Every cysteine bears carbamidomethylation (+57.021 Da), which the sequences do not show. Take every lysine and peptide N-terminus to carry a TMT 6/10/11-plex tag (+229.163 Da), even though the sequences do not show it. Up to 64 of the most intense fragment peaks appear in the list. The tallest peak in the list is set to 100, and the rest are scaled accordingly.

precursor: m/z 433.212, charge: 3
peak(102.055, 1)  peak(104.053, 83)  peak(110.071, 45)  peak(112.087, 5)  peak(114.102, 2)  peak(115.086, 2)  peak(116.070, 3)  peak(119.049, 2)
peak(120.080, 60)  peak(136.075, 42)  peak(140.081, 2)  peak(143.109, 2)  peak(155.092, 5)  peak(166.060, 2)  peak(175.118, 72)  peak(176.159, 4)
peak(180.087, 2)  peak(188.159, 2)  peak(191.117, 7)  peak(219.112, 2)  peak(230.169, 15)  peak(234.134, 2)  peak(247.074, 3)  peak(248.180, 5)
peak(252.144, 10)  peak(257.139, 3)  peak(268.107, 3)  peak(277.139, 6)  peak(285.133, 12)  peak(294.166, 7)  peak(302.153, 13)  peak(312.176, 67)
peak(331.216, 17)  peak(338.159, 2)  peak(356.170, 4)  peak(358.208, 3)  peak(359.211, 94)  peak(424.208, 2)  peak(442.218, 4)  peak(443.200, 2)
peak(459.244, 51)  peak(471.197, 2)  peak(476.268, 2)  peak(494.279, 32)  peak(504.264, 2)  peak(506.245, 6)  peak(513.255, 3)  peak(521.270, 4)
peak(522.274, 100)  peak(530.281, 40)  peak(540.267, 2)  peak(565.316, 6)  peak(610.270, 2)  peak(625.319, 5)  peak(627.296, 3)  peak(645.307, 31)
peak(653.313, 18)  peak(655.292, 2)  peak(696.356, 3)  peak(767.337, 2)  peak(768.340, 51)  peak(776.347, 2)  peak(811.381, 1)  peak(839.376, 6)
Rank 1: EYMDAFHR (almost certain)
PTMs: only the fixed ones; Elemental formula: C55[13C]4H85N14[15N]O16S; Intensity explained: 90%; Cleavages seen: 7 of 7; Residues whose order the peaks leave open: none
Assigned peaks: {"175.118": "y1", "312.176": "y2", "459.244": "y3", "530.281": "y4", "645.307": "y5", "776.347": "y6", "359.211": "b1", "522.274": "b2", "653.313": "b3", "768.340": "b4", "839.376": "b5", "294.166": "y2-H2O", "442.218": "y3-NH3", "513.255": "y4-NH3", "627.296": "y5-H2O", "504.264": "b2-H2O", "331.216": "a1", "494.279": "a2", "625.319": "a3", "811.381": "a5", "191.117": "int(AF-CO)", "219.112": "int(AF)", "247.074": "int(MD)", "257.139": "int(FH-CO)", "285.133": "int(FH)", "356.170": "int(AFH)", "471.197": "int(DAFH)", "102.055": "immonium E", "104.053": "immonium M", "110.071": "immonium H", "112.087": "immonium R-NH3", "120.080": "immonium F", "136.075": "immonium Y", "230.169": "whole tag"}

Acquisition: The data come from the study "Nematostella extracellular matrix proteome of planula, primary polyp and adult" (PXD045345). The biological source of the sample is Nematostella vectensis. The sample: material: decellularized mesoglea (extracellular matrix). Enzyme used for proteolysis: trypsin. The instrument in this experiment was Q Exactive.